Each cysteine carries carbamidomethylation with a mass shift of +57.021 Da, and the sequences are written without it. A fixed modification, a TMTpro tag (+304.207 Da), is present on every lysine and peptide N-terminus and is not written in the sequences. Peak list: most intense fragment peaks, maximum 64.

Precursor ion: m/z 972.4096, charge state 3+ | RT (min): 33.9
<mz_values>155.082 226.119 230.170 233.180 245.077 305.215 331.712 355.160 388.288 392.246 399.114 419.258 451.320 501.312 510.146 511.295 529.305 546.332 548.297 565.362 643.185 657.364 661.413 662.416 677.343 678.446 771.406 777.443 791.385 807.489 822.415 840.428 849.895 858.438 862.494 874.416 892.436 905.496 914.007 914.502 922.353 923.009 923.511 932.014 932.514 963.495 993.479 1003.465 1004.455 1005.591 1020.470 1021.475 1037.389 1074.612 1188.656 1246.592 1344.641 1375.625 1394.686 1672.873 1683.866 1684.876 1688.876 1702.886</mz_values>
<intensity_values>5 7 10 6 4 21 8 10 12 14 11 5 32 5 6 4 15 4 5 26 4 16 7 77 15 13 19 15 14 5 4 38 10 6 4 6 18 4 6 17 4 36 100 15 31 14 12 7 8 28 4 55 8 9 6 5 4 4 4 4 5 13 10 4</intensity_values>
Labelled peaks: 226.12 internal PGA; 305.22 tag ion; 331.71 y3++; 355.16 internal EPGA; 419.26 b1; 451.32 y1; 548.30 b2; 565.36 y2; 662.42 y3; 677.34 b3; 777.44 y4; 791.39 b4; 874.42 b5-H2O; 892.44 b5; 993.48 a6; 1003.47 b6-H2O; 1004.46 b6-NH3; 1021.48 b6; 1246.59 b9; 1375.63 b10
Proposed peptide: NEENTEPGAES[Phospho]S[Phospho]ENADDPNK
Posterior probability: 99%
Competing matches: nothing close
Theoretical neutral mass: 2914.2040 Da
Mass error: +1.0 ppm
Matched intensity: 39%
Bonds covered: 12 of 19
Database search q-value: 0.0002
Protein's organism: Homo sapiens
Precursor neutral mass: 2914.207 Da
Order not fixed by the main ion series: P7-A9, S11-D16

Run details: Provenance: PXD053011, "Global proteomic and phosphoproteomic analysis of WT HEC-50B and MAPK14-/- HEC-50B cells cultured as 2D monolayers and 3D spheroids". This one is from Homo sapiens. Recorded for this sample: strain: HEC-50B; material: cells; time: 12 days culture; extract: phosphopeptides (Fe-NTA enrichment); mixed conditions: wild type and MAPK14 knockout, 2D monolayer and 3D spheroid; fraction: 1. The sample was digested using trypsin. Precursors were fragmented using HCD; instrument: Orbitrap Exploris 480.